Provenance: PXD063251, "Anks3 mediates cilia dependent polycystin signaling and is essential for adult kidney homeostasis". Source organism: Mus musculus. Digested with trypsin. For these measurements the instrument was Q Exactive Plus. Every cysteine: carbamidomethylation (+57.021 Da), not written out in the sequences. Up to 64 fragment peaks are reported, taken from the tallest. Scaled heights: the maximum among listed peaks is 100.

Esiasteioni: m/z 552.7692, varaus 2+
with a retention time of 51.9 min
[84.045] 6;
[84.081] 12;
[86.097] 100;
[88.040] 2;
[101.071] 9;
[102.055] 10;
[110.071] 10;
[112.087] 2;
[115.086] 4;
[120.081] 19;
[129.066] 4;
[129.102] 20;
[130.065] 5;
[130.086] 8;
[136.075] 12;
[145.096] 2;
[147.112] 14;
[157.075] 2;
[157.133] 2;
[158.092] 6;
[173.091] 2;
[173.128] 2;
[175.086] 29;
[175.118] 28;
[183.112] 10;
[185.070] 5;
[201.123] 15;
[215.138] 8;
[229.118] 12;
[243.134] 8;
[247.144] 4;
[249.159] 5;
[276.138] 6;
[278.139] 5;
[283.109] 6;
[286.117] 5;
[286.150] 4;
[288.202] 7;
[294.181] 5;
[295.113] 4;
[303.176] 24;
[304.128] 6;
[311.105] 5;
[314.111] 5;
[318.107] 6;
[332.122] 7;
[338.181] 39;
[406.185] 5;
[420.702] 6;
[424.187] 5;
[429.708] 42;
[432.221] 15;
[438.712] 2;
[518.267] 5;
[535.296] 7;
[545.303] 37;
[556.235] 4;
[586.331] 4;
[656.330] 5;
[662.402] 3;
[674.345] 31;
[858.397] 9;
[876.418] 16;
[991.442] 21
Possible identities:
- LDW[+15.9949]ELEQR [0.90]
Chemical formula: C48H73N13O17 | Mass error: -0.8 ppm | Bond coverage: 7 of 7 | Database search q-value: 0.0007 | Species: Mus musculus | Precursor neutral mass: 1103.524 Da | Residues whose order the peaks leave open: none
Ion assignments: y1 175.118; y2 303.176; y3 432.221; y4 545.303; y5 674.345; y6 876.418; y6 2+ 438.712; y7 991.442; b2 229.118; y1-NH3 158.092; y2-NH3 286.150; y5-H2O 656.330; y6-H2O 2+ 429.708; a2 201.123; internal EL-CO 215.138; internal EL 243.134; internal W[+15.9949]E-CO 304.128; internal W[+15.9949]E-H2O 314.111; internal DW[+15.9949] 318.107; internal W[+15.9949]E 332.122; immonium E-H2O 84.045; immonium L/I 86.097; immonium D 88.040; immonium Q 101.071; immonium E 102.055; immonium R-NH3 112.087